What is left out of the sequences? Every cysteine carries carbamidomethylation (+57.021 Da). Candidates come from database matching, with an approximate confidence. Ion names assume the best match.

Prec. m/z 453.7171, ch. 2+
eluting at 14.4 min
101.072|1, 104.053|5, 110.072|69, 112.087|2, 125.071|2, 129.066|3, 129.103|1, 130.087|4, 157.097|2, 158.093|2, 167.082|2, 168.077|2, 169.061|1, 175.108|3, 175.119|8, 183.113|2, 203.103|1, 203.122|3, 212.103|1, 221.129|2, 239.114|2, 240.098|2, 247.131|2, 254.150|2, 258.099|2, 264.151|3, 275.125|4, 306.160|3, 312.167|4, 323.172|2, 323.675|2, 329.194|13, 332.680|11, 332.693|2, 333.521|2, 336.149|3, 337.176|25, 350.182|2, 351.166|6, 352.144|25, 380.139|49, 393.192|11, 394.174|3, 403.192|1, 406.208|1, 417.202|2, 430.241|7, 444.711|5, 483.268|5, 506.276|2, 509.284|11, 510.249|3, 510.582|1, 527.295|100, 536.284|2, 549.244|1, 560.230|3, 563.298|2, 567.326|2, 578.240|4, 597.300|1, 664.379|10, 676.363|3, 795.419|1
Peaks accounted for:
175.12,y1+
329.19,y3+
430.24,y4+
527.30,y5+
264.15,y5++
332.68,y6++
380.14,b3+
578.24,b5+
158.09,y1-NH3+
312.17,y3-NH3+
509.28,y5-H2O+
323.68,y6-H2O++
560.23,b5-H2O+
352.14,a3+
444.71,p-H2O++
101.07,immonium Q
104.05,immonium M
110.07,immonium H
112.09,immonium R-NH3
Possible identities:
1. (pyro)-QMHPTPGR (0.99)
Molecular formula: C38H59N13O11S; Precursor error: +2.1 ppm; Matched intensity: 70%; Protein match: E3 ubiquitin-protein ligase TRIM41 (TRIM41, Q8WV44); Location: 210-217; Observed mass: 905.420 Da; Order not shown by the fragments: Q1-M2, P6-G7

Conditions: The material is from Homo sapiens. Sample conditions: strain: U2OS; material: cells; method: Q Exactive HF; fraction: F3. Digested with trypsin. Spectra were acquired by HCD fragmentation.